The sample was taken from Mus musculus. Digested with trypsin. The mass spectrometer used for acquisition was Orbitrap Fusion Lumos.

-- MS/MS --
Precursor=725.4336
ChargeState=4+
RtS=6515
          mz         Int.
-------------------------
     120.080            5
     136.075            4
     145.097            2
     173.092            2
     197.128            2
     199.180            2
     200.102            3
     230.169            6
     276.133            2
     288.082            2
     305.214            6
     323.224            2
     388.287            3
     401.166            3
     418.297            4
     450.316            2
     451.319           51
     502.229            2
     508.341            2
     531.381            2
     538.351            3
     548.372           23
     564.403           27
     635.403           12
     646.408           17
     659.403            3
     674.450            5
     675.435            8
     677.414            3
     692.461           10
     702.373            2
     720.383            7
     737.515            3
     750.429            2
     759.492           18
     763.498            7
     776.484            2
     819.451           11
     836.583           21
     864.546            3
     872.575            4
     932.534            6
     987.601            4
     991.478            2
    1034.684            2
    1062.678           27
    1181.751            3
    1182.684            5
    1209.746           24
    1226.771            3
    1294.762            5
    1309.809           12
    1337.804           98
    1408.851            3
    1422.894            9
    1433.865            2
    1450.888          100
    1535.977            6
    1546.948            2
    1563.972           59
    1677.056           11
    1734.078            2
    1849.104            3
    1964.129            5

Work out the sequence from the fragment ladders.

The precursor has m/z 725.4336 and charge 4+, which gives a neutral mass of 2897.705 Da.

Stepping through the y ions from the C-terminus, beginning from water plus a proton (19.018):
y1 451.319: +432.301 = K(+304.21)
y2 564.403: +113.084 = L/I
y3 692.461: +128.058 = Q
y4 763.498: +71.037 = A
y5 864.546: +101.048 = T
From the last y ion to the intact peptide (MH+): 2034.17 = a gap that this step does not resolve

b series (read from the N-terminus; start 1.007, a proton):
b1 737.515: +736.508 = K(+304.21) with the terminal +304.21
b2 836.583: +99.068 = V
b4 1062.678: +226.095 = a gap consistent with E + P
b5 1209.746: +147.068 = F
b6 1337.804: +128.058 = Q
b7 1450.888: +113.084 = L/I
b8 1563.972: +113.084 = L/I
b9 1677.056: +113.084 = L/I
b10 1734.078: +57.022 = G
b11 1849.104: +115.026 = D
b12 1964.129: +115.025 = D

Joining the ladders at b 1964.129 and y 864.546: 71.04 = A

Sequence with mass gaps: [TMTpro]-K[TMTpro]V<gap 226.095>FQLLLGDDATAQLK[TMTpro]. Mass does not tell L from I, so L stands for either.

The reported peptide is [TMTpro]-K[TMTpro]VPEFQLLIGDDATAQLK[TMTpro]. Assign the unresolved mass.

The gap of 226.095 is PE, calculated 226.095.
The whole peptide comes to 2897.705 Da, against 2897.705 measured.

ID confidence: confident
Marked peaks:
- 120.080: immonium F
- 145.097: AT-CO internal
- 173.092: AT internal
- 197.128: VP internal
- 200.102: AQ internal
- 276.133: FQ internal
- 288.082: GDD internal
- 305.214: tag ion
- 401.166: IGDD internal
- 451.319: y1
- 502.229: PEFQ internal
- 564.403: y2
- 674.450: y3-H2O
- 675.435: y3-NH3
- 692.461: y3
- 737.515: b1
- 763.498: y4
- 836.583: b2
- 864.546: y5
- 1034.684: a4
- 1062.678: b4
- 1181.751: a5
- 1209.746: b5
- 1309.809: a6
- 1337.804: b6
- 1422.894: a7
- 1433.865: b7-NH3
- 1450.888: b7
- 1535.977: a8
- 1546.948: b8-NH3
- 1563.972: b8
- 1677.056: b9
- 1734.078: b10
- 1849.104: b11
- 1964.129: b12